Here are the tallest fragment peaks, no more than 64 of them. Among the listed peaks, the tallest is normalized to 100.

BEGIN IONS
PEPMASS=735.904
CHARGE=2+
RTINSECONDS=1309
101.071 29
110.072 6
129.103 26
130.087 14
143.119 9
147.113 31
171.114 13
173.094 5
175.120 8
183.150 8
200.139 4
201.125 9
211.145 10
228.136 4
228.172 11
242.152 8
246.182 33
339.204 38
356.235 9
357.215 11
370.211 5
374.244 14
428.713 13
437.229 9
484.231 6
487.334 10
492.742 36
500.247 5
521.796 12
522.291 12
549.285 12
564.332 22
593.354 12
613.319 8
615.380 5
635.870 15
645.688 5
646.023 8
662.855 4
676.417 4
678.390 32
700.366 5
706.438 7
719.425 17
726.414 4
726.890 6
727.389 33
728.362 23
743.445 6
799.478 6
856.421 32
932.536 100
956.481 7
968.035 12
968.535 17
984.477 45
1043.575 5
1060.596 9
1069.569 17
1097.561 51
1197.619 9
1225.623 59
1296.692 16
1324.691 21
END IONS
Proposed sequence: DLDREVQQLQVK, 99%
Modified residues: none
Chemical formula: C62H107N19O22
Bond coverage: 9 of 11
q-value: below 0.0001
Source protein: Alanine--tRNA ligase (alaS, A0A8S0WYL7)
Residues: 740-751
Species: Acididesulfobacillus acetoxydans
Measured neutral mass: 1469.793 Da
Stretches of unproven order: L2-D3, E5-V6
Marked peaks: {"Q immonium": 101.071, "y1-H2O": 129.103, "y1-NH3": 130.087, "y1": 147.113, "int VQ-CO": 200.139, "a2": 201.125, "int VQ": 228.136, "y2-H2O": 228.172, "int QL": 242.152, "y2": 246.182, "y3-NH3": 357.215, "int QQL": 370.211, "y3": 374.244, "b7 2+": 428.713, "b8-NH3 2+": 484.231, "b8 2+": 492.742, "b4": 500.247, "b9 2+": 549.285, "y9 2+": 564.332, "b10 2+": 613.319, "y5": 615.380, "b11 2+": 662.855, "y11 2+": 678.390, "a6": 700.366, "y6-NH3": 726.414, "precursor-H2O 2+": 726.890, "precursor-NH3 2+": 727.389, "b6": 728.362, "y6": 743.445, "b7": 856.421, "a8": 956.481, "b8": 984.477, "a9": 1069.569, "b9": 1097.561, "b10": 1225.623, "a11": 1296.692, "b11": 1324.691}

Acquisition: The sample material stems from Acididesulfobacillus acetoxydans. The sample: strain: DSM 29876; material: cells; medium: anoxic basal medium with glycerol and yeast extract; time: mid-exponential phase; treatment: nitrate as electron acceptor (20 mM nitrate). Digestion of the proteins employed trypsin. Which instrument and fragmentation? Orbitrap Exploris 480 and HCD.